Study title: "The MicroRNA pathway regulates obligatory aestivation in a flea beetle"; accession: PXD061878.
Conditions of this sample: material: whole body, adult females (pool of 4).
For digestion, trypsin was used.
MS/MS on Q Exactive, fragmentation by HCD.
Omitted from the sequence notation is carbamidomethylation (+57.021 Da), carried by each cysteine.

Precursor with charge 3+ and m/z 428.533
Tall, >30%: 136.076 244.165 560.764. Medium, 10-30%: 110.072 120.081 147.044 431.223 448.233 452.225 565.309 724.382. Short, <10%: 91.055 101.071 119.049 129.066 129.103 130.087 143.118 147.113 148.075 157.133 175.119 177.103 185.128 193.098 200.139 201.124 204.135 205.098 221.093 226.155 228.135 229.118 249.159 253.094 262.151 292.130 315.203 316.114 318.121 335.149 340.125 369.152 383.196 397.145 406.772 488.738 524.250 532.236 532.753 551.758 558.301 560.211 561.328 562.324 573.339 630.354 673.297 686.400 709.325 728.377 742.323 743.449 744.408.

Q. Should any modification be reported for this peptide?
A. Nope.

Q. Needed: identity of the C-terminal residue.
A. Arginine, symbol R.

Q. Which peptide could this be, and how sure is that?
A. {"YGSDHYIICR": 0.99}

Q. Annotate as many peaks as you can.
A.
| m/z | ion |
|---|---|
| 110.072 | imm. H |
| 136.076 | imm. Y |
| 175.119 | y1 |
| 193.098 | a2 |
| 221.093 | b2 |
| 253.094 | internal DH |
| 318.121 | y2-NH3 |
| 335.149 | y2 |
| 340.125 | internal SDH |
| 397.145 | internal GSDH |
| 431.223 | y6^2 |
| 448.233 | y3 |
| 488.738 | y7^2 |
| 551.758 | y9-H2O^2 |
| 560.211 | b5 |
| 560.764 | y9^2 |
| 724.382 | y5 |

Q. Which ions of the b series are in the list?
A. b2 and b5.